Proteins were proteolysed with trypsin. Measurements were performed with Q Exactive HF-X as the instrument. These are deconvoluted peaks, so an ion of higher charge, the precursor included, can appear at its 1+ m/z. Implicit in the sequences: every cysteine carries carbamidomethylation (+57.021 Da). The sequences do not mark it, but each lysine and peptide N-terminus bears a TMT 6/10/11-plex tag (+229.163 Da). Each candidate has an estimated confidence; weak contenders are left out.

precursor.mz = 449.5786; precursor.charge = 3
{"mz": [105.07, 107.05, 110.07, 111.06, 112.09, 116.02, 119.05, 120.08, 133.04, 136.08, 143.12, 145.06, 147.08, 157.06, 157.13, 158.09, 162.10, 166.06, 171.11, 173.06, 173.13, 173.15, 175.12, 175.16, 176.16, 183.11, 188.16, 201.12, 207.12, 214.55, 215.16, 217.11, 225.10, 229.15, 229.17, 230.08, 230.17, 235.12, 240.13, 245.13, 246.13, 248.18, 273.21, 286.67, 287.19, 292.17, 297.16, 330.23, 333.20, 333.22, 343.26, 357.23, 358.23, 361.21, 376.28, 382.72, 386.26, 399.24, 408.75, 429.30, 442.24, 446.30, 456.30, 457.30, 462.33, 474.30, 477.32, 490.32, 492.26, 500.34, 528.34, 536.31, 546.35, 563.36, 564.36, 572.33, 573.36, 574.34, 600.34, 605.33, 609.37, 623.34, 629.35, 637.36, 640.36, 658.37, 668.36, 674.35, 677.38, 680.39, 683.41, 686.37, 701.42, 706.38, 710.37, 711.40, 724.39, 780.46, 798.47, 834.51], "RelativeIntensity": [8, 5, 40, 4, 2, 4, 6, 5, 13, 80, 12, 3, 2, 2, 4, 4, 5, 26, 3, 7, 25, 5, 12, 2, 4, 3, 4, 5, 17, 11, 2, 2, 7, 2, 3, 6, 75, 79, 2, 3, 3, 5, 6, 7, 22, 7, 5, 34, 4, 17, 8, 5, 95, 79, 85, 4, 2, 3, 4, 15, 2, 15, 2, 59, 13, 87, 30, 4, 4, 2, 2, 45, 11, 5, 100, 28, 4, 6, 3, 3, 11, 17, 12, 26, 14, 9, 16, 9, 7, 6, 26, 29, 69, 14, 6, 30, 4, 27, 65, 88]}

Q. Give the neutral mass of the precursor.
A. A neutral mass of 1345.714 Da follows from (m/z − 1.00728) × 3.

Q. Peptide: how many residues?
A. Residues: 7.

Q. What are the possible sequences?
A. MLYSSCK
Match confidence: 0.99

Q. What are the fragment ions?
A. 376.28 = y1 | 536.31 = y2 | 623.34 = y3 | 710.37 = y4 | 361.21 = b1 | 474.30 = b2 | 637.36 = b3 | 724.39 = b4 | 605.33 = y3-H2O | 706.38 = b4-H2O | 333.22 = a1 | 446.30 = a2 | 609.37 = a3 | 133.04 = imm(C(cam)) | 136.08 = imm(Y) | 230.17 = intact tag

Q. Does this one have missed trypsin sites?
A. The peptide contains none.

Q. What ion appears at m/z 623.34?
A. mz=623.34; ion=y3; description=the last 3 residues (SCK), charge 1+

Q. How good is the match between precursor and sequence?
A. Taking 449.5786 as the calculated m/z, the error equals 0.0 ppm.